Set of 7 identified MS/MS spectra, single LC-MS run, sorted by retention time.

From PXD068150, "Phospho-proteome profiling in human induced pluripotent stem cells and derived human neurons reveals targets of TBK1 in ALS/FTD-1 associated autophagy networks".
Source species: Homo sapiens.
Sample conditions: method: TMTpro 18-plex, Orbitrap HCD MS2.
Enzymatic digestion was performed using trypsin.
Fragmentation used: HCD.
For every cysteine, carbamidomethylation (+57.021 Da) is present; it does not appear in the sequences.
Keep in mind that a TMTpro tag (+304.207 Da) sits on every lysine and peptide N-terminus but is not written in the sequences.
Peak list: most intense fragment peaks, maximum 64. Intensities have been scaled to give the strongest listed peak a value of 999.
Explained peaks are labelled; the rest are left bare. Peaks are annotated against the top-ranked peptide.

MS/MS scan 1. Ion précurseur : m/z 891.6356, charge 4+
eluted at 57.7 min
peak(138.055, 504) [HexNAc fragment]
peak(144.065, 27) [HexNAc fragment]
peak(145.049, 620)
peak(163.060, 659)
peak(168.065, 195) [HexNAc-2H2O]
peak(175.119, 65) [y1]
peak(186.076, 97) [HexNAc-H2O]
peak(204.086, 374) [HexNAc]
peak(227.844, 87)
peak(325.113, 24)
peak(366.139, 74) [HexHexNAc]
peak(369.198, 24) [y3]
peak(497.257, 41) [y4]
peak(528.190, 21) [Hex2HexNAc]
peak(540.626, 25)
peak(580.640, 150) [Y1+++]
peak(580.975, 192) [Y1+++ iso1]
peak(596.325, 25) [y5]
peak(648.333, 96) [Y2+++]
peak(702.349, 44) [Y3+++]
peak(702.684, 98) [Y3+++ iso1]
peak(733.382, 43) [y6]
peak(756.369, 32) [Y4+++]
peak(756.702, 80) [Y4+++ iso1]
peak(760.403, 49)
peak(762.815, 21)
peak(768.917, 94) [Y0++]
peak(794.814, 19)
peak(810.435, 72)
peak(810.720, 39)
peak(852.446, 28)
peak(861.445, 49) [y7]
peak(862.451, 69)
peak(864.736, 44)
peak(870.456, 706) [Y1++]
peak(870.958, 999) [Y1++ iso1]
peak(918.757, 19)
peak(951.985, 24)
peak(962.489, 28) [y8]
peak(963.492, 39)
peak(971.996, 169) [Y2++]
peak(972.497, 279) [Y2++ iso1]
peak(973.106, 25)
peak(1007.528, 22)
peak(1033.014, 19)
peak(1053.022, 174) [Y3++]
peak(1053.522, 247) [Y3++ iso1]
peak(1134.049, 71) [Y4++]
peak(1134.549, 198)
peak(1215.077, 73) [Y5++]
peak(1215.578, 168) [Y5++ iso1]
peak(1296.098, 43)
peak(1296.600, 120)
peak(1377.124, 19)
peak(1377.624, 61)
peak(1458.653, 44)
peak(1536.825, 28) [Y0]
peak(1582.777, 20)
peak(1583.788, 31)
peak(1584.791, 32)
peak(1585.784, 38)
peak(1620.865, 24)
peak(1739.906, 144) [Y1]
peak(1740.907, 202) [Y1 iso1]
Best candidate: GN[Glycan:HexNAc2Hex10]VTQHVQGHR
Probability correct: 0.90
PTMs: an N-glycan of composition HexNAc2Hex10 on N2
Precursor error: +0.6 ppm
Bonds covered: 7 of 10
Protein match: Metal cation symporter ZIP14 (SLC39A14, Q15043)
Measured neutral mass: 3562.513 Da

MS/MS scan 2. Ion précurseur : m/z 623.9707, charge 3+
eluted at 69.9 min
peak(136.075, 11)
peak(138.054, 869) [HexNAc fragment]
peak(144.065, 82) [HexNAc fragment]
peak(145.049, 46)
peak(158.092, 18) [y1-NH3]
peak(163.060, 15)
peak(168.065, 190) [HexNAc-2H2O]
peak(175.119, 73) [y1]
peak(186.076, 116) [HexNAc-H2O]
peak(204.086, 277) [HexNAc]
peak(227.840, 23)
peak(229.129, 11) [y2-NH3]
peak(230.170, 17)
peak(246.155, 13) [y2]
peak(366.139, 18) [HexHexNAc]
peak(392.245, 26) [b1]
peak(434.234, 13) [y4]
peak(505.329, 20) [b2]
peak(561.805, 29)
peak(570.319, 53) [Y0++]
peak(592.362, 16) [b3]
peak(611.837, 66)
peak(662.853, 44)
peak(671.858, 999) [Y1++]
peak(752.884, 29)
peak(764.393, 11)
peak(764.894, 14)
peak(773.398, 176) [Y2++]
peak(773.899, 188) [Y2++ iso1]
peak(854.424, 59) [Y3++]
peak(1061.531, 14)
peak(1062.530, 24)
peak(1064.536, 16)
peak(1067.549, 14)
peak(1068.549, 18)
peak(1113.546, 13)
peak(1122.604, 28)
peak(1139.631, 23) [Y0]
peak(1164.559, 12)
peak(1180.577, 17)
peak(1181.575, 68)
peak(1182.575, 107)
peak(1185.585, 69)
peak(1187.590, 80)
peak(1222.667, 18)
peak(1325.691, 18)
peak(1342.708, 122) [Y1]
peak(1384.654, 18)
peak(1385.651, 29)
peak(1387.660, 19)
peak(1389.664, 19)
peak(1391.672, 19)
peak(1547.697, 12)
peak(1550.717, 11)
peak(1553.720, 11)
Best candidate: SLSN[Glycan:HexNAc2Hex2]STAR
Probability correct: 0.90
PTMs: an N-glycan of composition HexNAc2Hex2 on N4
Precursor error: -0.4 ppm
Bonds covered: 6 of 7
Protein match: Serpin H1 (SERPINH1, P50454)
Measured neutral mass: 1868.890 Da

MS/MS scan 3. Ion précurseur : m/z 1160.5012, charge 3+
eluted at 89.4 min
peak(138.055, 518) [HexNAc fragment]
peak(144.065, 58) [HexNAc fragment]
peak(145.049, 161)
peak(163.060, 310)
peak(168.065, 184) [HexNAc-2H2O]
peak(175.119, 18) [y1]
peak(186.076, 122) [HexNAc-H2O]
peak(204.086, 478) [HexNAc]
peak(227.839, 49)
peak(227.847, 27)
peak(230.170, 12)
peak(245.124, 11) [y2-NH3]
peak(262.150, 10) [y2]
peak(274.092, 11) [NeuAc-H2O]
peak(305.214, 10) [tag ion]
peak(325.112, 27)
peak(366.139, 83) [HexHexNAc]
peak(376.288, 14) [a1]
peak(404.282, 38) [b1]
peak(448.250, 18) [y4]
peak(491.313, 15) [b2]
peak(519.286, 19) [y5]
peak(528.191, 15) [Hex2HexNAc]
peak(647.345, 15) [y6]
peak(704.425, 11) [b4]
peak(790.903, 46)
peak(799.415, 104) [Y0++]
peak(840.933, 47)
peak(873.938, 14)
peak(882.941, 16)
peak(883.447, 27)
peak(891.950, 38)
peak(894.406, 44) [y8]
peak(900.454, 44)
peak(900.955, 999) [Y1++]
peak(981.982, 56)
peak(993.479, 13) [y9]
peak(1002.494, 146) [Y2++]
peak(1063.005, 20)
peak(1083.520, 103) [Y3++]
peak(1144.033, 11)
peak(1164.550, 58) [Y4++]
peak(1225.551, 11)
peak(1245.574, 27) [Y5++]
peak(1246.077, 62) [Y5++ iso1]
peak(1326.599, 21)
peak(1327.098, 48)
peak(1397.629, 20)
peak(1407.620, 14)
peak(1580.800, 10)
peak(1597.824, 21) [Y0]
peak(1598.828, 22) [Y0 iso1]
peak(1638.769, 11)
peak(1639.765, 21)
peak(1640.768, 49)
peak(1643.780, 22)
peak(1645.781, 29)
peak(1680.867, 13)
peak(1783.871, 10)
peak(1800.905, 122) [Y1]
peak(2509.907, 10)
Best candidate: VSNVSCQASVSR plus an N-glycan near 1882 Da; its composition is open
Probability correct: 0.90
Measured neutral mass: 3478.482 Da

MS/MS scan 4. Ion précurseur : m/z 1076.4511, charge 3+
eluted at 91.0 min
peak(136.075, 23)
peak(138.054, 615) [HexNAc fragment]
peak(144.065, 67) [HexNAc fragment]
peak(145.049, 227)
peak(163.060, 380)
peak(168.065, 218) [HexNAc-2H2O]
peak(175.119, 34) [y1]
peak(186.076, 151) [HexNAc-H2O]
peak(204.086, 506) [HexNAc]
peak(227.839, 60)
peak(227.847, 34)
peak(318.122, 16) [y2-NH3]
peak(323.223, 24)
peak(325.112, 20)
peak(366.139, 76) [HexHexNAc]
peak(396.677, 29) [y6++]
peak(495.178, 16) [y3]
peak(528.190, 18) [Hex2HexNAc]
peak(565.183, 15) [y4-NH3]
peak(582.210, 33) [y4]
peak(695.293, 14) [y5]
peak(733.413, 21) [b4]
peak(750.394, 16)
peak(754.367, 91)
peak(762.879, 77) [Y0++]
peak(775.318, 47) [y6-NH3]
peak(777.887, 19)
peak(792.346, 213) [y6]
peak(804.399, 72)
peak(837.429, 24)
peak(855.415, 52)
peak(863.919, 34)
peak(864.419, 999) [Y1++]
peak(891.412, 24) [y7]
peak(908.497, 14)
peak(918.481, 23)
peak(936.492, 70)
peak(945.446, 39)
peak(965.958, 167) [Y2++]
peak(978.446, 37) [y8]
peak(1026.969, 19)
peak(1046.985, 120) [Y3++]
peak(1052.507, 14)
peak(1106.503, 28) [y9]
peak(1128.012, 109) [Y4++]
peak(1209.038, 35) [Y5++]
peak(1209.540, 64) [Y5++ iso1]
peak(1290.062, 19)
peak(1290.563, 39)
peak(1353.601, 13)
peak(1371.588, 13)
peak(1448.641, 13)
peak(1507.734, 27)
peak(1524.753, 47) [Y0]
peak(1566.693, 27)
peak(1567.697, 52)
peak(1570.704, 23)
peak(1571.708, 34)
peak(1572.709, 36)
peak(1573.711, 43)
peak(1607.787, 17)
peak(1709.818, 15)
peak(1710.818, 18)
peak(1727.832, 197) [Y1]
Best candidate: N[Glycan:HexNAc2Hex8]QSVPLSCCR
Probability correct: 0.90
PTMs: an N-glycan of composition HexNAc2Hex8 on N1
Precursor error: -0.2 ppm
Bonds covered: 8 of 9
Protein match: Tetraspanin-3 (TSPAN3, O60637)
Measured neutral mass: 3226.331 Da

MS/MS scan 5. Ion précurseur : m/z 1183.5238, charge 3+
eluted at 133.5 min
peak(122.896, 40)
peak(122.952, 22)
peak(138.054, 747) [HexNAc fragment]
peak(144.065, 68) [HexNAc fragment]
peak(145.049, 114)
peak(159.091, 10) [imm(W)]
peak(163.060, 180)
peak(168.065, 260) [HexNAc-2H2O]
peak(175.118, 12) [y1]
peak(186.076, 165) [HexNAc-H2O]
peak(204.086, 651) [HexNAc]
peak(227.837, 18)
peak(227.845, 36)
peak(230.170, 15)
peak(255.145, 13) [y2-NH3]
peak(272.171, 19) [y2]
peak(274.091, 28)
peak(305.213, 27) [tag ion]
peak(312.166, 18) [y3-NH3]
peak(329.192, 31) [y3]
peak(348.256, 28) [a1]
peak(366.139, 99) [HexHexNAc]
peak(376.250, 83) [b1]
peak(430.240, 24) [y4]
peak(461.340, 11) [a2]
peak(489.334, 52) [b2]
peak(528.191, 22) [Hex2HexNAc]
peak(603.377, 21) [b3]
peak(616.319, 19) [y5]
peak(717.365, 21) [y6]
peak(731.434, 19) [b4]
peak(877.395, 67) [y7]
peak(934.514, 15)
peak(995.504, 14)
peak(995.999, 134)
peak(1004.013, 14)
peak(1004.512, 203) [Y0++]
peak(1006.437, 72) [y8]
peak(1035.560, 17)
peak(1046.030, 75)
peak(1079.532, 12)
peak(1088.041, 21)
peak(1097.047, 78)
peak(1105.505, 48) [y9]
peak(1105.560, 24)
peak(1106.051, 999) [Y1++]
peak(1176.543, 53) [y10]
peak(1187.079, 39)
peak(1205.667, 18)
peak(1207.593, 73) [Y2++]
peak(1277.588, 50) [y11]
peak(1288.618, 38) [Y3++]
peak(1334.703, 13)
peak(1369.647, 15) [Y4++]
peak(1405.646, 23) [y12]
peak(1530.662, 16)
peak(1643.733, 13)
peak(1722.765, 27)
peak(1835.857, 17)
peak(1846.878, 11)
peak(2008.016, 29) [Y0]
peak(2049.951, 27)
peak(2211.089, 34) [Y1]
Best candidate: AIN[Glycan:HexNAc2Hex7]QTAVECTWTGPR
Probability correct: 0.90
PTMs: an N-glycan of composition HexNAc2Hex7 on N3
Precursor error: +1.2 ppm
Bonds covered: 14 of 14
Protein match: Sortilin-related receptor (SORL1, Q92673)
Measured neutral mass: 3547.550 Da

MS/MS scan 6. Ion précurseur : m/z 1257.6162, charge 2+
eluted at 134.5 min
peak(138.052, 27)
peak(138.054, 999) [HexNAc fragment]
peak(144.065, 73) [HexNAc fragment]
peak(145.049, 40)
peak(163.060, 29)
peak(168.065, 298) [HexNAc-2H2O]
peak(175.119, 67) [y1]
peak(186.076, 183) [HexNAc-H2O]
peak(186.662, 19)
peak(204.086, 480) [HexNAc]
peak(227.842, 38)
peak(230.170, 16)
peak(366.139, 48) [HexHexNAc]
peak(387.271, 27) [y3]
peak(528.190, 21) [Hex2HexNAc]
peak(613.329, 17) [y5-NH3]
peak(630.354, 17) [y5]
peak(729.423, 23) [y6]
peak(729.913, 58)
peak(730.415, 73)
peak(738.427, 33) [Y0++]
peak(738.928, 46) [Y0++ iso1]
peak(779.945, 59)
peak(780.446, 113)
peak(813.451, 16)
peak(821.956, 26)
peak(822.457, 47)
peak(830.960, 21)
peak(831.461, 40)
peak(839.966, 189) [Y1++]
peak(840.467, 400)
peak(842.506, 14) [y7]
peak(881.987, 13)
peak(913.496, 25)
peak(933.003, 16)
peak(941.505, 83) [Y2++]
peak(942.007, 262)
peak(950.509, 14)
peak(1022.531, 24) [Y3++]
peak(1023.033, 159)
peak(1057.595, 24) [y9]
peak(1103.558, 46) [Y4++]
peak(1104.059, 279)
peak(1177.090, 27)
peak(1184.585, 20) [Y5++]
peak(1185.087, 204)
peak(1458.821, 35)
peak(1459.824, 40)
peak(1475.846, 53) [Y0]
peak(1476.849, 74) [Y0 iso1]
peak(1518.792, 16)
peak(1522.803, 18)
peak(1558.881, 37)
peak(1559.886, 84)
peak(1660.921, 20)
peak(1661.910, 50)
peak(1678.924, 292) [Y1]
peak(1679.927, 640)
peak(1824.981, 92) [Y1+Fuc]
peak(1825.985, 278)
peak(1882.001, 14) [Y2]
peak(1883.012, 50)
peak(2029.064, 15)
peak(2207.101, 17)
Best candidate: N[Glycan:HexNAc2Hex3Fuc1]NTIVNELVR
Probability correct: 0.90
PTMs: an N-glycan of composition HexNAc2Hex3Fuc1 on N1
Precursor error: -0.0 ppm
Bonds covered: 6 of 9
Protein match: Lysosomal alpha-glucosidase (GAA, P10253)
Measured neutral mass: 2513.218 Da

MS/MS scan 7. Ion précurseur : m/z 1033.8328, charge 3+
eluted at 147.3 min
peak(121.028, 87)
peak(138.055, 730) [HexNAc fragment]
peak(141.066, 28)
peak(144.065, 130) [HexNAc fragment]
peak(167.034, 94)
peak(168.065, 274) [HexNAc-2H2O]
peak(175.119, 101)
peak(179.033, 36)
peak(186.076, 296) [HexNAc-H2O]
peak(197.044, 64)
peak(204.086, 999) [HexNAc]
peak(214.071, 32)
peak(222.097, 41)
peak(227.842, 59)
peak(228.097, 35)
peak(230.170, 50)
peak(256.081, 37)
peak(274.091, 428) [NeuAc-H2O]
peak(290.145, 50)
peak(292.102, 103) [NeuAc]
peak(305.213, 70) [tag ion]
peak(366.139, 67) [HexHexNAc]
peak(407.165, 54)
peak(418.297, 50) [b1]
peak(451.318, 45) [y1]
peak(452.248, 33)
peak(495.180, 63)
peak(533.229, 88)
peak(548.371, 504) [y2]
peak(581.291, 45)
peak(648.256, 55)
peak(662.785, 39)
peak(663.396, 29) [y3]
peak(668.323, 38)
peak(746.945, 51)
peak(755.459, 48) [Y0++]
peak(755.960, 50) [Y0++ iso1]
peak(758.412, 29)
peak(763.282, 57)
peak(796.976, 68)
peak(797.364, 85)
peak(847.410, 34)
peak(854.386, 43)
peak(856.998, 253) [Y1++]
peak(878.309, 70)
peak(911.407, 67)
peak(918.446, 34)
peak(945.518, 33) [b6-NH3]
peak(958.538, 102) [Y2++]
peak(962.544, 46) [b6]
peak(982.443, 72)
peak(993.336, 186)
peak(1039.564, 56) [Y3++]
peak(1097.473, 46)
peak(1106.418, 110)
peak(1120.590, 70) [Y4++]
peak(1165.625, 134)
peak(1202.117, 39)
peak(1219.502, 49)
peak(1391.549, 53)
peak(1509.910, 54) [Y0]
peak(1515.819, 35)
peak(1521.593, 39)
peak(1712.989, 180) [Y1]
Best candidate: LN[Glycan:HexNAc4Hex3NeuAc1]LTTDPK
Probability correct: 0.90
PTMs: an N-glycan of composition HexNAc4Hex3NeuAc1 on N2
Precursor error: -0.2 ppm
Bonds covered: 4 of 7
Protein match: Golgi apparatus protein 1 (GLG1, Q92896)
Measured neutral mass: 3098.477 Da